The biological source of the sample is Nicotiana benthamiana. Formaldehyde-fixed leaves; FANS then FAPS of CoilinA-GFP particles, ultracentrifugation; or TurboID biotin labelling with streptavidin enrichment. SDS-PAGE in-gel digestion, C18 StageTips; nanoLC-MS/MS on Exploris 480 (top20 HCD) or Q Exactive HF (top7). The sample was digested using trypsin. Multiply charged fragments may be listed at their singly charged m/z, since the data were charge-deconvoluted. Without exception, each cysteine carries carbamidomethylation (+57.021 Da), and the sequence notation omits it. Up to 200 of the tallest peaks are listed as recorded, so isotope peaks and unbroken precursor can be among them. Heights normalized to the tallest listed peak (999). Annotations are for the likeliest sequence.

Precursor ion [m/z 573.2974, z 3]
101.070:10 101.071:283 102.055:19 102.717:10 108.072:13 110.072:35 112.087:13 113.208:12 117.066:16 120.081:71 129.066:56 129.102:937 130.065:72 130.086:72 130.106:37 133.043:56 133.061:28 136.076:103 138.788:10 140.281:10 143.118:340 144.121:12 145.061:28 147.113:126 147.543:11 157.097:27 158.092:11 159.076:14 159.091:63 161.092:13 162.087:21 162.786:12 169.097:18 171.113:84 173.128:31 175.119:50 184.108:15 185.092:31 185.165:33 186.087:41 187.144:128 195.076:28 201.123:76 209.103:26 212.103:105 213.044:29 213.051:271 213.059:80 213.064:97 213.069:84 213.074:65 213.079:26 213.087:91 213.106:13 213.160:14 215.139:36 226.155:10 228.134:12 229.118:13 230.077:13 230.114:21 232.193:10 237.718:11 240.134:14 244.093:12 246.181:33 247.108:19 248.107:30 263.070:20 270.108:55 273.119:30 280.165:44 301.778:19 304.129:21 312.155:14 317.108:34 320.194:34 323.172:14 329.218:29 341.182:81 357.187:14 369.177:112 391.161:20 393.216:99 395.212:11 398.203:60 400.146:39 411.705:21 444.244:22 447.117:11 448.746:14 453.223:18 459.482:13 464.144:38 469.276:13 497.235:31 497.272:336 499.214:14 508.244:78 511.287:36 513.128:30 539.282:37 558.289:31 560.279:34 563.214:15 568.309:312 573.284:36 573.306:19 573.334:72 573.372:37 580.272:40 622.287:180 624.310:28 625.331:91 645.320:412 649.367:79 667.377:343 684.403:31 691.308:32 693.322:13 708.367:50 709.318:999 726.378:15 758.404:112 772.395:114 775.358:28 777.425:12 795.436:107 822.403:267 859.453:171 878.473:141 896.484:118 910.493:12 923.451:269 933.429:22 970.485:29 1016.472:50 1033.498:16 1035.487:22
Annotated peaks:
mz,ion
709.318,y6+
129.102,y1-H2O+
645.320,y6-CH4SO+
667.377,b7+
143.118,a2+
568.309,b6+
101.071,immonium Q
923.451,y8+
822.403,y7+
622.287,y5+
859.453,y8-CH4SO+
878.473,b9-H2O+
187.144,internal TL-CO
147.113,y1+
896.484,b9+
369.177,internal PDGV
758.404,y7-CH4SO+
795.436,b8+
212.103,internal QT-H2O
393.216,y3+
213.087,internal PD
171.113,b2+
341.182,internal KPD
649.367,b7-H2O+
508.244,y4+
201.123,internal LS
130.086,y1-NH3+
398.203,internal KPDG
270.108,internal PDG
464.144,internal SNDM[Oxidation]
130.106,y1-H2O+ isotope
215.139,internal TL
511.287,b5+
317.108,internal SND
246.181,y2+
691.308,y6-H2O+
173.128,internal LS-CO
558.289,y5-CH4SO+
185.092,internal PD-CO
497.235,internal PDGVQ
329.218,y3-CH4SO+
157.097,internal GV
444.244,y4-CH4SO+
411.705,y7++
230.114,internal QT
263.070,internal DM[Oxidation]
453.223,y8-H2O++
1033.498,y9-H2O+
448.746,b9++
230.077,internal ND
777.425,b8-H2O+
144.121,a2+ isotope
228.134,internal VQ
226.155,internal KP
Candidates: {"GIKPDGVQTLSNDM[Oxidation]VK": "near certain, 99%"}
Modified residues: oxidation on M14 | Chemical formula: C72H124N20O26S | Calculated mass: 1716.8716 Da | Precursor error: -0.7 ppm | Explained intensity: 68% | Bond coverage: 12 of 15 | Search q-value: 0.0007 | Neutral mass: 1716.870 Da | Stretches of unproven order: G1-I2, K3-D5